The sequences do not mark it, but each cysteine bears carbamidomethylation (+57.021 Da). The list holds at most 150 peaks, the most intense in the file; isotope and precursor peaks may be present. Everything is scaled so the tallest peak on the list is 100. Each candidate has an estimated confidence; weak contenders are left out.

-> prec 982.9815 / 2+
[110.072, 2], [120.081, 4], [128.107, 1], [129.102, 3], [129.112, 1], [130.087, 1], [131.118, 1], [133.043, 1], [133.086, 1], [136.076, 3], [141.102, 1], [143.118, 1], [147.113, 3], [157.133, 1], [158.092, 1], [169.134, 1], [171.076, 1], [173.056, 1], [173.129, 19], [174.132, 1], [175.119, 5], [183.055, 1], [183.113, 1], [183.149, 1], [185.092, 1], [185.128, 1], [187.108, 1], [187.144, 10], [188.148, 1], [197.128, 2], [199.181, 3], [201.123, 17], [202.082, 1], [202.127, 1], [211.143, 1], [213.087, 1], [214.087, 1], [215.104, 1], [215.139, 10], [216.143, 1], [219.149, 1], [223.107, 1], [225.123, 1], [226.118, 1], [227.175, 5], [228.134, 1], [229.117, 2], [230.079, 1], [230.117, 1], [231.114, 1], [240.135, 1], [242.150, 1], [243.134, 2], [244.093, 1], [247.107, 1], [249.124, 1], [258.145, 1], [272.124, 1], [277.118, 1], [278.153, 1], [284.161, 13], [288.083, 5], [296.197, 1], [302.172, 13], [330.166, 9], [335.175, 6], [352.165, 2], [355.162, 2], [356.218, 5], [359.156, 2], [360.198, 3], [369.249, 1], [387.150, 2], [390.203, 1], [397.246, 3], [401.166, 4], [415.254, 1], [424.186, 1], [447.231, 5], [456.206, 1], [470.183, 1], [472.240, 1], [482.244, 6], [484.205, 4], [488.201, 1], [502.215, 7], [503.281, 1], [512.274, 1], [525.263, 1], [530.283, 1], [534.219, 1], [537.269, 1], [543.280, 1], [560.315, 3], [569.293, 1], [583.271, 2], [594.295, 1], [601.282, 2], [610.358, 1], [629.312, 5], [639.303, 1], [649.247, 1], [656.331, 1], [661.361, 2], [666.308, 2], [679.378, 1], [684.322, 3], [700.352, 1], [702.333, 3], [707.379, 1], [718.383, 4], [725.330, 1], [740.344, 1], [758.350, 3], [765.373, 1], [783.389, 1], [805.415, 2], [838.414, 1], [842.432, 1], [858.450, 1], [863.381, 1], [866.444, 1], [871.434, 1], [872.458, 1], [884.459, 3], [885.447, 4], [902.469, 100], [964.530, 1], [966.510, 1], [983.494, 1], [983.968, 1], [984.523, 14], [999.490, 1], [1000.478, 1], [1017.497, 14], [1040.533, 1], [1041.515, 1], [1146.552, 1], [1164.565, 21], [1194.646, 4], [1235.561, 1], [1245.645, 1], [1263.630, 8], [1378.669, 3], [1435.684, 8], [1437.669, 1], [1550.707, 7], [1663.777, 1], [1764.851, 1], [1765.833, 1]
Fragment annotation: 175.119 y1, 360.198 y4, 447.231 y5, 560.315 y6, 661.361 y7, 718.383 y8, 805.415 y9, 902.469 y10, 1017.497 y11, 1164.565 y12, 1263.630 y13, 1378.669 y14, 1435.684 y15, 1550.707 y16, 1764.851 y18, 201.123 b2, 302.172 b3, 415.254 b4, 530.283 b5, 702.333 b7, 158.092 y1-NH3, 884.459 y10-H2O, 885.447 y10-NH3, 999.490 y11-H2O, 1000.478 y11-NH3, 1146.552 y12-H2O, 183.113 b2-H2O, 284.161 b3-H2O, 397.246 b4-H2O, 512.274 b5-H2O, 569.293 b6-H2O, 684.322 b7-H2O, 783.389 b8-H2O, 173.129 a2, 173.056 internal-DG, 185.092 internal-PS, 187.108 internal-DV-CO, 187.144 internal-TL-CO, 197.128 internal-TL-H2O, 202.082 internal-SGG, 213.087 internal-DP, 215.104 internal-DV, 215.139 internal-TL, 229.117 internal-LD, 240.135 internal-LSG-H2O, 258.145 internal-LSG, 272.124 internal-GDV, 288.083 internal-DGD, 330.166 internal-TLD, 387.150 internal-DGDV, 401.166 internal-LDGD, 543.280 internal-PSGTLS, 120.081 immonium F, 129.112 immonium R, 174.132 a2 isotope, 188.148 internal-TL-CO isotope, 202.127 b2 isotope, 216.143 internal-TL isotope
Plausible peptides: {"TVTLDGDVFDPSGTLSGGAR": "99%"}
PTMs: none
Formula: C83H133N23O32
Monoisotopic mass: 1963.9487 Da
Explained intensity: 71%
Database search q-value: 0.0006
Protein's organism: Spodoptera frugiperda

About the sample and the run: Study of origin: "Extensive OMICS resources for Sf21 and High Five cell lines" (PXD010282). The study's record names Spodoptera frugiperda and Trichoplusia ni. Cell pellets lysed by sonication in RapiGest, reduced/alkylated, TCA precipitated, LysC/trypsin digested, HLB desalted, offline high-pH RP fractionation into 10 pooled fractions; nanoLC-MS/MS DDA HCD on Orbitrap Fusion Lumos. Conditions of this sample: strain: Sf21; material: cells; extract: tryptic peptides, high pH reversed-phase prefractionated; method: MaxQuant Andromeda peak list, HCD FTMS. Peptides were generated by digestion with trypsin. Fragments with a clear isotope pattern were recalculated as singly charged ions.